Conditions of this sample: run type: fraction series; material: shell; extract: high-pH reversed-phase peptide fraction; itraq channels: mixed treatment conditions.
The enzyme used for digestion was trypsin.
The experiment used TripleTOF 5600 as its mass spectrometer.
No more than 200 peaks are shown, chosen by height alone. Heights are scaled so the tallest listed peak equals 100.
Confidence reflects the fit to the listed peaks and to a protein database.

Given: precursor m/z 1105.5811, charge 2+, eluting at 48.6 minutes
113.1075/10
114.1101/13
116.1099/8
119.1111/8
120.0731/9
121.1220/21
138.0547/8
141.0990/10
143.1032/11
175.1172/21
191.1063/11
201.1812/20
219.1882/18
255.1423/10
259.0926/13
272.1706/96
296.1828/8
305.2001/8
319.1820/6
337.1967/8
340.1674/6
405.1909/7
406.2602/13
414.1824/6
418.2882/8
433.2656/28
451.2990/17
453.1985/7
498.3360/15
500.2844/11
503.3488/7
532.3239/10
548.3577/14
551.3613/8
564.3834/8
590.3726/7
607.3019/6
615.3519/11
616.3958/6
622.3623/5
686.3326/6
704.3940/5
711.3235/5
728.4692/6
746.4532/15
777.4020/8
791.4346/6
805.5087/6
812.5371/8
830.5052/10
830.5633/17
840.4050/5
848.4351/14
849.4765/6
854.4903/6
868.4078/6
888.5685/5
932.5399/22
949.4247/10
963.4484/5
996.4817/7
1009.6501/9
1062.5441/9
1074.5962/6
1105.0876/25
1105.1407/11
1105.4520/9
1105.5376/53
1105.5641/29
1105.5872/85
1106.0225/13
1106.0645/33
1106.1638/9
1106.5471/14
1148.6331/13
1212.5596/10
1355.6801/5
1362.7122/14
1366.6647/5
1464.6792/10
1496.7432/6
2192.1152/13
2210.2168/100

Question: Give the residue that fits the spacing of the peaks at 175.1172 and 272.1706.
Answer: Subtraction gives 97.0534, which matches the residue mass of proline (P) (97.0528).

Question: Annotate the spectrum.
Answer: reporter = 113.1075, reporter = 114.1101, reporter = 116.1099, reporter = 119.1111, reporter = 121.1220, y1 = 175.1172, y2-NH3 = 255.1423, y2 = 272.1706, b1 = 433.2656, int(VTIW) = 500.2844, b4-H2O = 728.4692, b4 = 746.4532, y8 = 848.4351, b5 = 932.5399, y9 = 963.4484, precursor^2 = 1105.5641, precursor^2 isotope = 1106.0645, b7 = 1148.6331, b9 = 1362.7122, y13 = 1464.6792

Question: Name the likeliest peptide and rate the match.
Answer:
#1 [+304.2054]-QVTIWTDVDGVFSADPR (prob. 99%)

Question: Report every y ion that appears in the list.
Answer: y1, y2, y8, y9 and y13.

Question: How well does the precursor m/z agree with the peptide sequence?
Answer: The m/z calculates to 1105.5734, so the error is +7.0 ppm.

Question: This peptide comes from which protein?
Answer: ACT domain-containing protein (Ahy_B03g068763, A0A445AAT5), residues 323 to 339; it is shared, with other genes numbering 1.